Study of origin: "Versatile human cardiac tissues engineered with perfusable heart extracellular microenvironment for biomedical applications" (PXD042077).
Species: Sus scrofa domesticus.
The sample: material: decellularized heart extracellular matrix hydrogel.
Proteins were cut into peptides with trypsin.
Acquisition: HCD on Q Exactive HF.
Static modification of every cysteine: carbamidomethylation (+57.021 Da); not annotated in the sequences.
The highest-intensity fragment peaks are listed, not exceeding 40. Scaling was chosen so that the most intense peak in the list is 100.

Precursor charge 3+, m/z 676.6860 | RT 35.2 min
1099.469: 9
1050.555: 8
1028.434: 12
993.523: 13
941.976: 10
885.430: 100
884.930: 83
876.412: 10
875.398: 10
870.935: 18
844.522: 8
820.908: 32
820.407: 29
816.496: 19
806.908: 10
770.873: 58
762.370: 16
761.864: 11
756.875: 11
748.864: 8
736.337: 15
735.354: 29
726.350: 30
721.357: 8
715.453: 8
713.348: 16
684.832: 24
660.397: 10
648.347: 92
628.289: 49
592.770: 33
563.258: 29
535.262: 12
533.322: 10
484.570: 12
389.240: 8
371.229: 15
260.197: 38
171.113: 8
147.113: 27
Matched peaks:
147.113 y1
260.197 y2
389.240 y3
660.397 y6
844.522 y8
592.770 b9(2+)
628.289 b10(2+)
684.832 b11(2+)
735.354 b12(2+)
770.873 b13(2+)
820.407 b14(2+)
884.930 b15(2+)
371.229 y3-18
875.398 b7-17
726.350 b12-18(2+)
761.864 b13-18(2+)
876.412 b15-17(2+)
171.113 internal AV
762.370 b13-18(2+) iso1
820.908 b14(2+) iso1
885.430 b15(2+) iso1
Candidate peptides:
1. RRTEEGYYEAITAVELK	0.99
Mods: none; Formula: C89H142N24O30; Error: +1.9 ppm; Measured neutral mass: 2027.036 Da